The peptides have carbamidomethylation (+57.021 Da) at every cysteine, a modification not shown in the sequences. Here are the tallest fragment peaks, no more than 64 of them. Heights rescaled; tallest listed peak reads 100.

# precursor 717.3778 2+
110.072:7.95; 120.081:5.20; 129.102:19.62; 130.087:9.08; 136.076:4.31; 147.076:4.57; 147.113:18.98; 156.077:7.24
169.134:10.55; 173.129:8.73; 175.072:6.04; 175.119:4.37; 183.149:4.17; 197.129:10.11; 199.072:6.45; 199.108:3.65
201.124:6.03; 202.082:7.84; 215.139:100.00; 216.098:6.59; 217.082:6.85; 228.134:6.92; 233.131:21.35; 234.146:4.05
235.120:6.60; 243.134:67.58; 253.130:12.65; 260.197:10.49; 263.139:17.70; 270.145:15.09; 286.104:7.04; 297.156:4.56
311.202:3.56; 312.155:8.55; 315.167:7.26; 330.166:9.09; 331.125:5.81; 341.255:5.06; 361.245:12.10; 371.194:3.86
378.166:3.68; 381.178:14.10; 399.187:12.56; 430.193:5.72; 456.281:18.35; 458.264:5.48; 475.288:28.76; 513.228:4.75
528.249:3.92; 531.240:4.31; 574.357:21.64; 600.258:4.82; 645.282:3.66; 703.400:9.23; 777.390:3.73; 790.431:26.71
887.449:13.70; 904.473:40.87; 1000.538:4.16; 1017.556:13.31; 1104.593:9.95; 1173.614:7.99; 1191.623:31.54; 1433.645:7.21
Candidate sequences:
1. LESSLNSEVNTLK (99%)
Mods: none | Chemical formula: C60H104N16O24 | Monoisotopic mass: 1432.7409 Da | Explained intensity: 72% | Cleavages seen: 11 of 12 | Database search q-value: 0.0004 | Observed mass: 1432.741 Da | Order not fixed by the main ion series: L1-E2
Peak annotations:
110.072:7.95 = none; 120.081:5.20 = none; 129.102:19.62 = y1-H2O; 130.087:9.08 = y1-NH3; 136.076:4.31 = none; 147.076:4.57 = int(SS-CO); 147.113:18.98 = y1; 156.077:7.24 = none
169.134:10.55 = none; 173.129:8.73 = int(SL-CO); 175.072:6.04 = int(SS); 175.119:4.37 = none; 183.149:4.17 = none; 197.129:10.11 = none; 199.072:6.45 = int(ES-H2O); 199.108:3.65 = none
201.124:6.03 = int(SL); 202.082:7.84 = int(NS); 215.139:100.00 = a2; 216.098:6.59 = int(NT); 217.082:6.85 = int(ES); 228.134:6.92 = int(LN); 233.131:21.35 = none; 234.146:4.05 = none
235.120:6.60 = none; 243.134:67.58 = b2; 253.130:12.65 = none; 260.197:10.49 = y2; 263.139:17.70 = none; 270.145:15.09 = none; 286.104:7.04 = none; 297.156:4.56 = int(SLN-H2O)
311.202:3.56 = none; 312.155:8.55 = b3-H2O; 315.167:7.26 = int(SLN); 330.166:9.09 = b3; 331.125:5.81 = int(NSE); 341.255:5.06 = none; 361.245:12.10 = y3; 371.194:3.86 = none
378.166:3.68 = none; 381.178:14.10 = none; 399.187:12.56 = b4-H2O; 430.193:5.72 = int(NSEV); 456.281:18.35 = none; 458.264:5.48 = y4-NH3; 475.288:28.76 = y4; 513.228:4.75 = none
528.249:3.92 = none; 531.240:4.31 = none; 574.357:21.64 = y5; 600.258:4.82 = none; 645.282:3.66 = none; 703.400:9.23 = y6; 777.390:3.73 = none; 790.431:26.71 = y7
887.449:13.70 = y8-NH3; 904.473:40.87 = y8; 1000.538:4.16 = y9-NH3; 1017.556:13.31 = y9; 1104.593:9.95 = y10; 1173.614:7.99 = y11-H2O; 1191.623:31.54 = y11; 1433.645:7.21 = none

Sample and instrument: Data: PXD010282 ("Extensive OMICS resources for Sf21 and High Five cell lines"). Species listed for the study: Spodoptera frugiperda and Trichoplusia ni. Experimental condition: strain: Sf21; material: cells; extract: tryptic peptides, high pH reversed-phase prefractionated; method: MaxQuant Andromeda peak list, HCD FTMS. Enzyme: trypsin. These are deconvoluted peaks, so an ion of higher charge, the precursor included, can appear at its 1+ m/z.